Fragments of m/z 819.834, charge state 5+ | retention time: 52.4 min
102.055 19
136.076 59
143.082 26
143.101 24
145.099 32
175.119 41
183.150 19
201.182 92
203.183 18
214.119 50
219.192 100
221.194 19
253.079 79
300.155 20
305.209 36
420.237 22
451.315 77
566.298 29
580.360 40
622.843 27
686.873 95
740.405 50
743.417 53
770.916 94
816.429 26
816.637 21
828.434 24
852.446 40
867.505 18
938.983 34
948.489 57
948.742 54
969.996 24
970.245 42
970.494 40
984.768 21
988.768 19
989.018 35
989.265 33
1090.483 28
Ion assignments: [(686.873, "b9++"), (770.916, "y11++"), (743.417, "b10++"), (740.405, "y14+++"), (175.119, "y1"), (852.446, "b16+++"), (938.983, "b13++"), (566.298, "b7++"), (622.843, "b8++"), (816.429, "prec-NH3^5"), (828.434, "y12++"), (420.237, "b1"), (816.637, "prec-NH3^5 M+1"), (102.055, "immonium E")]
Peptide call: (+304.21)-DRPIEESLQLFEDMK(+304.21)N(+0.98)GK(+304.21)FEEGEATLR - 80% / something unlisted - 20%
Measured neutral mass: 4094.134 Da

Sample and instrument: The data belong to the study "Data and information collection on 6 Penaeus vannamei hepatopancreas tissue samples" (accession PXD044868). The origin of the sample is Penaeus vannamei. Sample details: material: hepatopancreas; treatment: white spot syndrome virus infection; time: 12 h post infection. Peptides were produced with trypsin as the protease. Measurements were performed with Q Exactive HF as the instrument.